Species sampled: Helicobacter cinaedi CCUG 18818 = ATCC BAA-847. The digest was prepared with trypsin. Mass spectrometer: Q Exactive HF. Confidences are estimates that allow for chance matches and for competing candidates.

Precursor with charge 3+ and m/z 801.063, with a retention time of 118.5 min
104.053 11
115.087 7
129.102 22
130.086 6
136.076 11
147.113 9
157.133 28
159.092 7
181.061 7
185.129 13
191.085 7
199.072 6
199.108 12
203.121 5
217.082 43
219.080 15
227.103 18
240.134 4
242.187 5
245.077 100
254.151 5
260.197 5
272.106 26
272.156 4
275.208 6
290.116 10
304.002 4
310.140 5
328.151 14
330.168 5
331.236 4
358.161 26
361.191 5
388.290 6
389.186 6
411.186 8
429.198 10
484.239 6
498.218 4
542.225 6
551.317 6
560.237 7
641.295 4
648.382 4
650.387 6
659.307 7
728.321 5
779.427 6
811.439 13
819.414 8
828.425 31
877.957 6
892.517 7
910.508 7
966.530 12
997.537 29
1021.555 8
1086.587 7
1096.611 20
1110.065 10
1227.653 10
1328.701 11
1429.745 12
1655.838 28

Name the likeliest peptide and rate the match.
1. DEIASMVPETTMVSVYMELKK, 99%

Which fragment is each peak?
245.077 = b2, 217.082 = a2, 828.425 = y14^2+, 997.537 = y8, 1655.838 = y14, 358.161 = b3, 272.106 = int ASM-H2O, 129.102 = y1-H2O, 1096.611 = y9, 227.103 = int PE, 219.080 = int SM, 328.151 = int PET, 811.439 = y6, 1429.745 = y12, 199.108 = int PE-CO, 104.053 = imm M, 136.076 = imm Y, 1328.701 = y11, 1227.653 = y10, 429.198 = b4, 290.116 = int ASM, 147.113 = y1, 819.414 = y14-H2O^2+, 411.186 = b4-H2O, 659.307 = int PETTMV, 191.085 = int SM-CO, 910.508 = y7, 560.237 = int PETTM, 275.208 = y2, 389.186 = int ASMV, 388.290 = y3, 877.957 = y15^2+, 130.086 = y1-NH3, 330.168 = a3, 310.140 = int PET-H2O, 242.187 = int LK, 498.218 = b5-H2O, 648.382 = y5
Another precursor seems to contribute: ALGDDPWKEIEKELEVGYAIK [z=3] - 185.129 = b2, 260.197 = y2, 331.236 = y3, 551.317 = y5, 650.387 = y6, 779.427 = y7, 892.517 = y8, 1021.555 = y9